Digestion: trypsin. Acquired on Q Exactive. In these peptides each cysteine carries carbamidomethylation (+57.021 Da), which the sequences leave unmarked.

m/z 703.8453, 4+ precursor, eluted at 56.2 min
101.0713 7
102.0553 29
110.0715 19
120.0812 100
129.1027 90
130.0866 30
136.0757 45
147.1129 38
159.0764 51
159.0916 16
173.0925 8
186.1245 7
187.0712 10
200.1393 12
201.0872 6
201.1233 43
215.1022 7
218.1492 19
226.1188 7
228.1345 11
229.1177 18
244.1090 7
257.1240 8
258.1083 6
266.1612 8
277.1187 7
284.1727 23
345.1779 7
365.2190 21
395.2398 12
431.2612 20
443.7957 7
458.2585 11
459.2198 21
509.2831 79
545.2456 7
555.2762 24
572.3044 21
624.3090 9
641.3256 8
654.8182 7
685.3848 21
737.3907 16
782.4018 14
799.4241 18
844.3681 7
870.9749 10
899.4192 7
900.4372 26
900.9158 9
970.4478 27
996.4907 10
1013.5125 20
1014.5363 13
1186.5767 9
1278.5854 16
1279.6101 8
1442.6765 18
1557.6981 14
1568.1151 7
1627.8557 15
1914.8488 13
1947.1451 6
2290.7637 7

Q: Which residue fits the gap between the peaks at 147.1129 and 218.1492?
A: The spacing comes out at 71.0363. That corresponds to alanine (A), residue mass 71.0371.

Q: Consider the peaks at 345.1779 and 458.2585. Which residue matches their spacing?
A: The gap equals 113.0806 and corresponds to leucine or isoleucine (L/I), which has a residue mass of 113.0841.

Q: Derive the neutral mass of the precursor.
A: 2811.352 Da = 4 × (m/z − 1.00728).

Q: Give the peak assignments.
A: 102.0553 (E immonium), 120.0812 (F immonium), 129.1027 (y1-H2O), 130.0866 (y1-NH3), 147.1129 (y1), 159.0764 (int DA-CO), 173.0925 (b3++), 187.0712 (int DA), 200.1393 (y2-H2O), 201.0872 (int AE), 201.1233 (y2-NH3), 215.1022 (int VD), 218.1492 (y2), 228.1345 (int IN), 229.1177 (int DI), 258.1083 (int AGE), 277.1187 (int EF), 345.1779 (b3), 365.2190 (y3), 458.2585 (b4), 555.2762 (b5-NH3), 572.3044 (b5), 624.3090 (y5-NH3), 641.3256 (y5), 685.3848 (b6), 782.4018 (b7-NH3), 799.4241 (b7), 899.4192 (y7), 900.4372 (y16++), 970.4478 (y8), 996.4907 (b9-NH3), 1013.5125 (b9), 1442.6765 (y13), 1557.6981 (y14), 1914.8488 (y17)

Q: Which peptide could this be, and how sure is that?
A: KSEINLNVDIEDAGESKAEEFEFAK
P(correct): 99%

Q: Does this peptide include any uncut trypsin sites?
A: 2 in total, after K1 and K17.